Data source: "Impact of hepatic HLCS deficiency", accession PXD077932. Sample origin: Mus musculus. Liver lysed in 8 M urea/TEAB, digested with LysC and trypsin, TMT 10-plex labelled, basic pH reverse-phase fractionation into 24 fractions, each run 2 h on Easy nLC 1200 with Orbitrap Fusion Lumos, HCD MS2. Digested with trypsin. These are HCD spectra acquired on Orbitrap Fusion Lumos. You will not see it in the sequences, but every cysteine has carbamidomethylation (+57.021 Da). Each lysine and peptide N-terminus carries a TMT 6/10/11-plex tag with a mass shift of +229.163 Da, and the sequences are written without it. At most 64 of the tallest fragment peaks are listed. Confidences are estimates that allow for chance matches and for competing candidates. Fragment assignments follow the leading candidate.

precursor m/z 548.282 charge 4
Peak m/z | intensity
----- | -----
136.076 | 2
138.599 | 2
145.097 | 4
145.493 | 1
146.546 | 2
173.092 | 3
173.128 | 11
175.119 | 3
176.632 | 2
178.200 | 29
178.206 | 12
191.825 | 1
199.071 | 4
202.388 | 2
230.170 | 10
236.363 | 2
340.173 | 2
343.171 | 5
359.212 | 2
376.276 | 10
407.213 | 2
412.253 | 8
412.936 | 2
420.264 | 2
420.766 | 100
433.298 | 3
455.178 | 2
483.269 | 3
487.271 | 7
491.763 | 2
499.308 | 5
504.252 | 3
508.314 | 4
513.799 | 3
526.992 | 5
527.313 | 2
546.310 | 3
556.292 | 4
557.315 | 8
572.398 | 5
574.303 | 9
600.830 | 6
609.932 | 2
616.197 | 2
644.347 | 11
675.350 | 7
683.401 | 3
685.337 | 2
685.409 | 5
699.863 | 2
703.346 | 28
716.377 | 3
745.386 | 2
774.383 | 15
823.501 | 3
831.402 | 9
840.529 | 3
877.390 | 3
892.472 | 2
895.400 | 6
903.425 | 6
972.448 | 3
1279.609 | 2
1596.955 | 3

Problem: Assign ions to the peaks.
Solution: y1 376.276; y6 840.529; y6^2+ 420.766; y8^2+ 513.799; y9^2+ 557.315; y10^2+ 600.830; y11^2+ 644.347; b1 359.212; b3 487.271; b4 574.303; b5 703.346; b6 774.383; b7 903.425; y6-NH3 823.501; y6-NH3^2+ 412.253; y12-H2O^2+ 699.863; b4-H2O 556.292; b5-H2O 685.337; b8-H2O 972.448; a4 546.310; a5 675.350; tag ion 230.170

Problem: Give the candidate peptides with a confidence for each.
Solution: {"EAGSEAESSSADPGPGRK": "99%"}